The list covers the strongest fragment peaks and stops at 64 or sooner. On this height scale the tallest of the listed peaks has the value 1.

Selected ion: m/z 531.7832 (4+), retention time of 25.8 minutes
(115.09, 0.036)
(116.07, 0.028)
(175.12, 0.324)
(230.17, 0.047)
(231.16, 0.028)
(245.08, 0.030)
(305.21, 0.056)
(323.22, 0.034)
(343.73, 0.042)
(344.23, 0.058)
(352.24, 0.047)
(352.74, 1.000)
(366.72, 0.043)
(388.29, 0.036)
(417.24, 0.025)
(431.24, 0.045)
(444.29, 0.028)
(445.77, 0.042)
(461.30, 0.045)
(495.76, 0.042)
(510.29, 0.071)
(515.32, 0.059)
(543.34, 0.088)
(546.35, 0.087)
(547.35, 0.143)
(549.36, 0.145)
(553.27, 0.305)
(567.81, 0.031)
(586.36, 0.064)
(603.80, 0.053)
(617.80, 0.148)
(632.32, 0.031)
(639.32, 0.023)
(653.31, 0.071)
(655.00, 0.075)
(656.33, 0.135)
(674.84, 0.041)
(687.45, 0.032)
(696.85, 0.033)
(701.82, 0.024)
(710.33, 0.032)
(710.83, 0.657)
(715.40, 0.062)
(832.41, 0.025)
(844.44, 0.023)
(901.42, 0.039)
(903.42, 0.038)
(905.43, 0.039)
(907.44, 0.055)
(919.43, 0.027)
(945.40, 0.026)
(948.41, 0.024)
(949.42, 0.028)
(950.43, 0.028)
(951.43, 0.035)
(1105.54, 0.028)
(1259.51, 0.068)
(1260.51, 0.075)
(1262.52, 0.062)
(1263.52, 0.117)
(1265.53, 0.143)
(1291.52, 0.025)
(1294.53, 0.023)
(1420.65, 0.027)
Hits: {"(+304.21)-RAAEEEDEADPK(+304.21)R": "99%"}
Backbone bonds with an ion: 9 of 12
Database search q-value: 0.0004
Organism: Homo sapiens
Order taken from the database: A2-E4, P11-K12
Annotated peaks: [(352.74, "y3^2"), (710.83, "b10^2"), (175.12, "y1"), (553.27, "b7^2"), (617.80, "b8^2"), (510.29, "y6^2"), (653.31, "b9^2"), (586.36, "b3-NH3"), (715.40, "b4-NH3"), (515.32, "b2-NH3"), (344.23, "y3-NH3^2"), (305.21, "cleaved tag"), (431.24, "b5^2"), (366.72, "b4^2"), (445.77, "y5^2"), (495.76, "b6^2"), (696.85, "y9^2"), (687.45, "y3-NH3"), (632.32, "y8^2"), (567.81, "y7^2"), (245.08, "internal ED"), (231.16, "b1^2"), (1105.54, "b7"), (1420.65, "b10"), (832.41, "y12^2"), (701.82, "b10-H2O^2"), (844.44, "b5-NH3")]

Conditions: The sample analysed here came from Homo sapiens. Protease for the digest: trypsin. Mass spectrometer Orbitrap Exploris 480, fragmentation HCD.